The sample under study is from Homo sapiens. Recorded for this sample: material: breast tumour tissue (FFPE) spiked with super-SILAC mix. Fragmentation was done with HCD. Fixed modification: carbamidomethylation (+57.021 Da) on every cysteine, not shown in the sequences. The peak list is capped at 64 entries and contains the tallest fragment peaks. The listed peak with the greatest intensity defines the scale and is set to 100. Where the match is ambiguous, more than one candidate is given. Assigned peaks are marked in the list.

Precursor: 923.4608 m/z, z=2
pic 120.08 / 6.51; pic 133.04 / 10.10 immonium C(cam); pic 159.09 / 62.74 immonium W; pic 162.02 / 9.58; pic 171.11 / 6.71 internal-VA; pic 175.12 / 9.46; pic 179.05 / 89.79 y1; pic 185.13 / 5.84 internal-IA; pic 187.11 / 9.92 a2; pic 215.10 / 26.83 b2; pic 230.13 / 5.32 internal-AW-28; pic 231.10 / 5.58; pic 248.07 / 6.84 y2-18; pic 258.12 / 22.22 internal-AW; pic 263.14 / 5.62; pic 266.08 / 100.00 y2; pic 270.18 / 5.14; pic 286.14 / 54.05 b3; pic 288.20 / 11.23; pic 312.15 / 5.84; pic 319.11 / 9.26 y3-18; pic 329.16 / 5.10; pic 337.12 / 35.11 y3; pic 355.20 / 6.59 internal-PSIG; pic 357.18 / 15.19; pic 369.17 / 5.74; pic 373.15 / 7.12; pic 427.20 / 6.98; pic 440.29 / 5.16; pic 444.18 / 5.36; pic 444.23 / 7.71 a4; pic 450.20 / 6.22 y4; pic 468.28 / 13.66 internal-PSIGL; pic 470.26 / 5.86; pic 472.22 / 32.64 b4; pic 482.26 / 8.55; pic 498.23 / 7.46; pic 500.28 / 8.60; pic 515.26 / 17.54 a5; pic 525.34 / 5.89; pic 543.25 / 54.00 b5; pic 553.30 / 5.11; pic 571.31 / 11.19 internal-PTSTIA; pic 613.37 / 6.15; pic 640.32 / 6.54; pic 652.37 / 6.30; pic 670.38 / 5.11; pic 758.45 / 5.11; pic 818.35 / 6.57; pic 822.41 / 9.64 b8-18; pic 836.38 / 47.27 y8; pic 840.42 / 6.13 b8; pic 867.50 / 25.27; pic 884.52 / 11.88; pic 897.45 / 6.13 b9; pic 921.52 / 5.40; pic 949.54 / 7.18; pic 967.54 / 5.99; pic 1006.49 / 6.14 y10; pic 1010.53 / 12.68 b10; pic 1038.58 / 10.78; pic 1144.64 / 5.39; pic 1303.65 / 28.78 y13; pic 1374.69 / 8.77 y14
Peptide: DVAWAPSIGLPTSTIASC, 0.99
Chemical formula: C81H128N20O27S; Species: Homo sapiens; Order taken from the database: D1-V2, P6-I8, P11-T14